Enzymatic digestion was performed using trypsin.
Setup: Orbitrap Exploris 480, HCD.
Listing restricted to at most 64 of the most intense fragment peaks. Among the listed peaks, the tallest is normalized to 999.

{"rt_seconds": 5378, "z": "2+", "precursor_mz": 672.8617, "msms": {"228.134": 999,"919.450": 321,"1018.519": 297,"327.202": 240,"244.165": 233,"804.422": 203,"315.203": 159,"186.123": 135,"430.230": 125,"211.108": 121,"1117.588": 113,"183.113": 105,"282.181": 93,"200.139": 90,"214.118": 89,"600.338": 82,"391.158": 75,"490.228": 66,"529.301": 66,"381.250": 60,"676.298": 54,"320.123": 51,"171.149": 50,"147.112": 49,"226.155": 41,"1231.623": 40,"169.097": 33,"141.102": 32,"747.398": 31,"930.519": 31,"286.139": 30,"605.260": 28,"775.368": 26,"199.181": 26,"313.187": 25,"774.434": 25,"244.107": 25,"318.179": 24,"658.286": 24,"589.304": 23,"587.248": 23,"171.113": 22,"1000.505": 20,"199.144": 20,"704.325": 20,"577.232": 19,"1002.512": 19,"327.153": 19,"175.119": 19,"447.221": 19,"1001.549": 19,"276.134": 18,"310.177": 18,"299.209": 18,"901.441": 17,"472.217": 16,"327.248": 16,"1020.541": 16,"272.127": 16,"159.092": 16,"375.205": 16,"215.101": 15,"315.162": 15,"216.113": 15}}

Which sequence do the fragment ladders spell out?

A precursor at m/z 672.8617 with charge 2+ means a neutral mass of 1343.709 Da.

With water plus a proton (19.018) as the starting point, the y ladder from the C-terminus reads:
y1 147.112: +128.094 = K
y2 244.165: +97.053 = P
y3 315.203: +71.038 = A
y4 430.230: +115.027 = D
y5 529.301: +99.071 = V
y6 600.338: +71.037 = A
y7 747.398: +147.060 = F
y8 804.422: +57.024 = G
y9 919.450: +115.028 = D
y10 1018.519: +99.069 = V
y11 1117.588: +99.069 = V
y12 1231.623: +114.035 = N
Last y -> MH+ (whole peptide): 113.09 = L/I

The b ions, taken from the N-terminus, build up from a proton (1.007):
b2 228.134: +227.127 = a gap consistent with A + R, or L/I + N, or Q + V
b3 327.202: +99.068 = V

The matched peptide is INVVDGFAVDAPK, calculated mass 1343.709 Da. The masses do not tell L from I, so that choice is not read from the ladders.

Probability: 99%
Identified fragments: 141.102 int AP-CO | 147.112 y1 | 169.097 int AP | 171.113 int AV | 171.149 int VV-CO | 186.123 int NV-CO | 199.144 int VV | 200.139 a2 | 211.108 b2-NH3 | 214.118 int NV | 215.101 int VD | 226.155 y2-H2O | 228.134 b2 | 244.165 y2 | 276.134 int GFA | 286.139 int AVD | 299.209 a3 | 310.177 b3-NH3 | 313.187 int NVV | 315.203 y3 | 318.179 int FAV | 320.123 int DGF | 327.202 b3 | 375.205 int GFAV | 391.158 int DGFA | 430.230 y4 | 529.301 y5 | 600.338 y6 | 747.398 y7 | 804.422 y8 | 901.441 y9-H2O | 919.450 y9 | 1000.505 y10-H2O | 1018.519 y10 | 1117.588 y11 | 1231.623 y12